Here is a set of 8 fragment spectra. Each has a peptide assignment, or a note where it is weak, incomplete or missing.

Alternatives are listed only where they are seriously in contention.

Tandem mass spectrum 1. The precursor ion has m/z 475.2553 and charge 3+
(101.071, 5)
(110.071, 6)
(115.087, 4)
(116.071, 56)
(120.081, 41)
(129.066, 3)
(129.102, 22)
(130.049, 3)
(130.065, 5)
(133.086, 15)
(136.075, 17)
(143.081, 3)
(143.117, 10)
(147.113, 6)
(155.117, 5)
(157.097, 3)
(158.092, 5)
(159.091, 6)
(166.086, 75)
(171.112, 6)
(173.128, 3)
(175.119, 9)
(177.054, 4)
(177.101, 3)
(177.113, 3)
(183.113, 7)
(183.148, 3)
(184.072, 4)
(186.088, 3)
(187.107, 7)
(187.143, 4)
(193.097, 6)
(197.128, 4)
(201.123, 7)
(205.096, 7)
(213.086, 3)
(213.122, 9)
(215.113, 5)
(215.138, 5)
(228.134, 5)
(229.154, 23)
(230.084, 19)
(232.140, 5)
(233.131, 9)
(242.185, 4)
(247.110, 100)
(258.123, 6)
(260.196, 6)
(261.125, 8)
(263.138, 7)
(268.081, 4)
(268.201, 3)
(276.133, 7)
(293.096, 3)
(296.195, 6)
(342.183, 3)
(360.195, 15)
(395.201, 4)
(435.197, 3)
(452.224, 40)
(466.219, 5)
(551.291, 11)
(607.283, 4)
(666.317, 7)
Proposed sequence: LKAWAGQDVGYGR via the M+3 peak
ID confidence: 98%
Matched peaks: y1 (175.119), y2 (232.140), y3 (395.201), y4 (452.224), y5 (551.291), y6 (666.317), b2 (242.185), y1-NH3 (158.092), y2-NH3 (215.113), y4-NH3 (435.197), b3-NH3 (296.195), Imm-Q (101.071), Imm-Y (136.075), Imm-W (159.091)

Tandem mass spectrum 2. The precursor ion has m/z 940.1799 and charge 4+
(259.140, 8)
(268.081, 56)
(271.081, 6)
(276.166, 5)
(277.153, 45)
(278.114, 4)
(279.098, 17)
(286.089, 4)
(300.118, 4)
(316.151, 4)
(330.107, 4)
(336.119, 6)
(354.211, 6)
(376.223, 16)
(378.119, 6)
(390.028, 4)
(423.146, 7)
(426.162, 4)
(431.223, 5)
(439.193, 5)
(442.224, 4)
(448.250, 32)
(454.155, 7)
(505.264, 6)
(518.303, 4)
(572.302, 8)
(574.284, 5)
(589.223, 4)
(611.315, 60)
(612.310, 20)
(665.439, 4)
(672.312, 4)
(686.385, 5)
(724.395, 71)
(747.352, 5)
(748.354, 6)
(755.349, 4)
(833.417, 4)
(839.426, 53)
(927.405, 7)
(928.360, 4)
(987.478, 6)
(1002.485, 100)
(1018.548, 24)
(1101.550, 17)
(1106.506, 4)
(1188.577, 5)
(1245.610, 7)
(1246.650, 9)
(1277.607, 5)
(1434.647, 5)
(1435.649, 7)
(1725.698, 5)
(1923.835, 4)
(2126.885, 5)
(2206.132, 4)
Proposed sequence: YIVESYGDYN(deam)PGSGGTYKGTVTSDGSVYDIYTATR
ID confidence: 50%
Competing matches: YIVESYGDYNPGSGGTYKGTVTSDGSVYDIYTATR via the M+1 peak, probability 40%
Either deamidation, or the instrument picked a heavier isotope.
Matched peaks (first sequence): y2 (276.166), y4 (448.250), y5 (611.315), y6 (724.395), y7 (839.426), y8 (1002.485), y9 (1101.550), y10 (1188.577), y11 (1245.610), b2 (277.153), b3 (376.223), b4 (505.264), b6 (755.349), b8 (927.405), y4-NH3 (431.223), y12-NH3^2 (672.312), b2-H2O (259.140), b5-H2O (574.284), int DY (279.098), int VES (316.151), int YGD (336.119)

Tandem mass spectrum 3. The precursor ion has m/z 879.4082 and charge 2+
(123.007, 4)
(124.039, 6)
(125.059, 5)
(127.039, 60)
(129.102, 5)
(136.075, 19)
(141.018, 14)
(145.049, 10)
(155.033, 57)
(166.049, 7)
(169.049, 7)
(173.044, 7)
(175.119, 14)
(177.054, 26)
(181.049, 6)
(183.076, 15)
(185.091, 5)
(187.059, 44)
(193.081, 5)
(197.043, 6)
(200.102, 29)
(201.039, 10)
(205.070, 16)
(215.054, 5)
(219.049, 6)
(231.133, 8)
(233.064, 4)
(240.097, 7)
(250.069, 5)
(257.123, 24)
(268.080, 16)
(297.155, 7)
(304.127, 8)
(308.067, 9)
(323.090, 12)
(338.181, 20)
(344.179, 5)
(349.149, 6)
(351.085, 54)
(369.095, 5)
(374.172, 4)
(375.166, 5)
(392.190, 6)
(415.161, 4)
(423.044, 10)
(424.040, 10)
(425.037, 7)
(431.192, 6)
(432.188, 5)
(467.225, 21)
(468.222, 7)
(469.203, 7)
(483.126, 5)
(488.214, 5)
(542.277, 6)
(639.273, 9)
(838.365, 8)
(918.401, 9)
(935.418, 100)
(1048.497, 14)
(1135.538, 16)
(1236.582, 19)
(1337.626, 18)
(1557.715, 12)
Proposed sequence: AQGYTTSLPAQGDEYR via the M+1 peak
ID confidence: 99%
Matched peaks: y1 (175.119), y2 (338.181), y3 (467.225), y5 (639.273), y7 (838.365), y8 (935.418), y9 (1048.497), y10 (1135.538), y11 (1236.582), y12 (1337.626), y14 (1557.715), b2 (200.102), b3 (257.123), y8-NH3 (918.401), b2-NH3 (183.076), b3-NH3 (240.097), int PAQ (297.155), int QGY (349.149), int PAQGD (469.203), Imm-Y (136.075)

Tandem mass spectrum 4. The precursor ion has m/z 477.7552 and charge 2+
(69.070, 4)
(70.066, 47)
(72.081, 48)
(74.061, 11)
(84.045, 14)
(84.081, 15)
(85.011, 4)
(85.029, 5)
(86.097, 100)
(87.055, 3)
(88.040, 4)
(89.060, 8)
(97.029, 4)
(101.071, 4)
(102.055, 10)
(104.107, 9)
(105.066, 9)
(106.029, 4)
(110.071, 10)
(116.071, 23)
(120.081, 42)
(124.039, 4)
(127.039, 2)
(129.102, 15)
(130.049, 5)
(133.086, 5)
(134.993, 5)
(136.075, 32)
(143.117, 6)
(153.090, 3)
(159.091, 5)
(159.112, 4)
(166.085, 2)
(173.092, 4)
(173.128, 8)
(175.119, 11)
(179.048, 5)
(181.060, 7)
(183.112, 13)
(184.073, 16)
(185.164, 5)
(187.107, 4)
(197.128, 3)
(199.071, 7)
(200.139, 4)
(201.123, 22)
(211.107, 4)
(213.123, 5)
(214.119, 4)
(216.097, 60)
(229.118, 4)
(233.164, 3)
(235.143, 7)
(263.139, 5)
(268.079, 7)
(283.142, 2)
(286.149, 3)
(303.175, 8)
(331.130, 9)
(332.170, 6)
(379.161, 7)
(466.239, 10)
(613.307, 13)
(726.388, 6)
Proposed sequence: EVIFYGAR
ID confidence: 70%
Matched peaks: y1 (175.119), y3 (303.175), y4 (466.239), y5 (613.307), y6 (726.388), b2 (229.118), y3-NH3 (286.149), b2-H2O (211.107), a1 (102.055), a2 (201.123), Imm-V (72.081), Imm-E-H2O (84.045), Imm-L/I (86.097), Imm-F (120.081), Imm-Y (136.075)

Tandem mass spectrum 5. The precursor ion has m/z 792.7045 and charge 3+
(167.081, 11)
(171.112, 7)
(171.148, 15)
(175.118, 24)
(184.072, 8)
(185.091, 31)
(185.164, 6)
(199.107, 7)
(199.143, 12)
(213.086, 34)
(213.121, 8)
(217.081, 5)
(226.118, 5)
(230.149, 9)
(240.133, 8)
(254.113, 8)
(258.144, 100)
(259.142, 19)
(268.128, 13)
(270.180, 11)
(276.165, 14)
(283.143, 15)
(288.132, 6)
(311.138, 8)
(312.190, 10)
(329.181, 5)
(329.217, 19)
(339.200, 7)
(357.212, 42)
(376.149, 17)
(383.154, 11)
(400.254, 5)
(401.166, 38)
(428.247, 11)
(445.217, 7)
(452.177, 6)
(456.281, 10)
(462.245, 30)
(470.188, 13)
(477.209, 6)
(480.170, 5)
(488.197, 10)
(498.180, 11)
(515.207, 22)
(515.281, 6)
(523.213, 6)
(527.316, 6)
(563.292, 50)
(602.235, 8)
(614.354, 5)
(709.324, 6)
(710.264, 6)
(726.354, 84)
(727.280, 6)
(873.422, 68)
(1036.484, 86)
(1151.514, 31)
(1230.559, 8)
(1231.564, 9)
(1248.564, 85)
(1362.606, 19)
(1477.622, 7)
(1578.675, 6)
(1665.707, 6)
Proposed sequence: SGIVVASPSTDNPDYFYTWTR
ID confidence: 99%
Matched peaks: y1 (175.118), y2 (276.165), y3 (462.245), y4 (563.292), y5 (726.354), y6 (873.422), y7 (1036.484), y8 (1151.514), y9 (1248.564), y10 (1362.606), y11 (1477.622), y12 (1578.675), y13 (1665.707), b3 (258.144), b4 (357.212), b5 (456.281), b6 (527.316), b7 (614.354), y2-NH3 (259.142), y3-NH3 (445.217), y5-NH3 (709.324), y9-H2O (1230.559), b3-H2O (240.133), b4-H2O (339.200), a3 (230.149), a4 (329.217), int SP-H2O (167.081), int GI (171.112), int VV-CO (171.148), int SP (185.091), int VV (199.143), int PD (213.086), int TD (217.081), int GIV (270.180), int YF-CO (283.143), int TW (288.132), int YF (311.138), int PDY (376.149), int PSTD (401.166), int PSTDN (515.207), int PDYF (523.213), y9-H2O+i (1231.564)

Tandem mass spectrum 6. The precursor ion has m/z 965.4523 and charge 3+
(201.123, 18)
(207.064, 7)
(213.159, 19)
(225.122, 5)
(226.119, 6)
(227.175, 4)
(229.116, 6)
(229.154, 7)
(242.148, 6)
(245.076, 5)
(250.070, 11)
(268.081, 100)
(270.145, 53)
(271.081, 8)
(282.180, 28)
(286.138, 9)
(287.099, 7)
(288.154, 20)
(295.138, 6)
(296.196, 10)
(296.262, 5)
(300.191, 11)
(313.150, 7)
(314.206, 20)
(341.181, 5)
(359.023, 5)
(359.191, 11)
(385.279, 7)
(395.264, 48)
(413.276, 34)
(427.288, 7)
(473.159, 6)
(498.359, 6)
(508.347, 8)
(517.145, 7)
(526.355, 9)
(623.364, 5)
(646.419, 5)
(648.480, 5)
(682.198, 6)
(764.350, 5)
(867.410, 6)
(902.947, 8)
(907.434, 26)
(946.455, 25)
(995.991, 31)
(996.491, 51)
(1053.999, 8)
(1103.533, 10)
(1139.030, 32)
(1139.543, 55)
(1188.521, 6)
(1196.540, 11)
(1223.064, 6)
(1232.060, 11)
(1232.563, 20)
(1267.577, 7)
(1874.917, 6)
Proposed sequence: STVAAADGNDVSSGTYYLGRPWSQYAR via the M+2 peak
ID confidence: 90%
Matched peaks: y7 (907.434), y15^2 (902.947), y16^2 (946.455), y17^2 (995.991), y20^2 (1139.030), y21^2 (1196.540), y22^2 (1232.060), y23^2 (1267.577), b3 (288.154), b4 (359.191), y9-NH3 (1103.533), y22-H2O^2 (1223.064), b3-H2O (270.145), b4-H2O (341.181), int VAA (242.148), int DGN (287.099), y17^2+i (996.491), y22^2+i (1232.563)

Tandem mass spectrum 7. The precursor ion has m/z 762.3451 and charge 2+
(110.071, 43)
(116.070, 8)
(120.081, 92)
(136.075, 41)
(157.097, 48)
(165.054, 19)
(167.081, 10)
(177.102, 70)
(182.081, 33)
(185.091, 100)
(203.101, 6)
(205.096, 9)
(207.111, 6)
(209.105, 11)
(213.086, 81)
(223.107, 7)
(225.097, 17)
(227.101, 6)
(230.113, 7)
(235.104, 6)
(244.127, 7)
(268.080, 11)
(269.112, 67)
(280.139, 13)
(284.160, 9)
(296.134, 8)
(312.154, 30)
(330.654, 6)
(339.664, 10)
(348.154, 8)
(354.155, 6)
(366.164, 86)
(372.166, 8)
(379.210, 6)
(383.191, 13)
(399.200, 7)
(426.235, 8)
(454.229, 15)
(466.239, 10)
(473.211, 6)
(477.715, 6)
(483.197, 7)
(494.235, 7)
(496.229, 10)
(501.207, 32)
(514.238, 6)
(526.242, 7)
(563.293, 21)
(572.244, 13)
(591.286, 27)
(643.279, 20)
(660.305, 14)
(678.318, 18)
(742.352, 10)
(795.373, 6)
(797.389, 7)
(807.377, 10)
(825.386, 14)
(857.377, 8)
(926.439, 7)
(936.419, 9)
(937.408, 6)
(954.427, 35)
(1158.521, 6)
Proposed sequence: GFPDVAAHSFEPSY
ID confidence: 70%
Matched peaks: y1 (182.081), y2 (269.112), y3 (366.164), y8 (937.408), y12^2 (660.305), b2 (205.096), b8 (795.373), b11 (1158.521), y3-H2O (348.154), a2 (177.102), int AAH (280.139), int AHS (296.134), int PDV (312.154), int HSF-H2O (354.155), int HSF (372.166), int VAAH (379.210), int PDVA (383.191), int PDVAA (454.229), int HSFE (501.207), int PDVAAH (591.286), Imm-H (110.071), Imm-F (120.081), Imm-Y (136.075)

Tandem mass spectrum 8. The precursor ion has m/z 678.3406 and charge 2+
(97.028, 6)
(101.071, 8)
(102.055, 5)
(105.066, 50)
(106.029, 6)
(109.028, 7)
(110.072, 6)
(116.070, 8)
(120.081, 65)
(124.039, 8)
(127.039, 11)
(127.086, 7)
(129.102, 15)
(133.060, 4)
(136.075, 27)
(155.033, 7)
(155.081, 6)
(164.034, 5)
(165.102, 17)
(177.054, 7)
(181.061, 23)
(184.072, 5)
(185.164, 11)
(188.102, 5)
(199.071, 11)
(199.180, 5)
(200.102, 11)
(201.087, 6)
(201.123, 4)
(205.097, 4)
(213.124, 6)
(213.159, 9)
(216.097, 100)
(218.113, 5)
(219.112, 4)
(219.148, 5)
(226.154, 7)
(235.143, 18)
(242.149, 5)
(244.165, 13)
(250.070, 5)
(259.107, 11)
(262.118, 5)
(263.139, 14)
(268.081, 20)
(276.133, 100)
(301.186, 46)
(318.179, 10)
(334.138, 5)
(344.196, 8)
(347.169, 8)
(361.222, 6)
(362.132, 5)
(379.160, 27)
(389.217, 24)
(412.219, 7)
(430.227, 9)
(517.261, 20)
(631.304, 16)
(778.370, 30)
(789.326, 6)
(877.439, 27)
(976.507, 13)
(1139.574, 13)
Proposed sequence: SQYVVFNSEGPK via the M+1 peak
ID confidence: 99%
Matched peaks: y2 (244.165), y3 (301.186), y4 (430.227), y5 (517.261), y6 (631.304), y7 (778.370), y8 (877.439), y9 (976.507), y10 (1139.574), b2 (216.097), b3 (379.160), y1-H2O (129.102), y2-H2O (226.154), y4-H2O (412.219), b2-NH3 (199.071), b3-NH3 (362.132), a2 (188.102), int GP-CO (127.086), int GP (155.081), int YV-CO (235.143), int FN (262.118), int YV (263.139), Imm-Q (101.071), Imm-E (102.055), Imm-F (120.081), Imm-Y (136.075)

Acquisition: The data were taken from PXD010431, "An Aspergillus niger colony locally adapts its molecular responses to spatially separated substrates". This sample is of Aspergillus niger origin. Colony section proteins digested with trypsin; peptides analysed by LC-MS/MS on a Q Exactive. Proteins were cut into peptides with trypsin. The mass spectrometer used for acquisition was Q Exactive.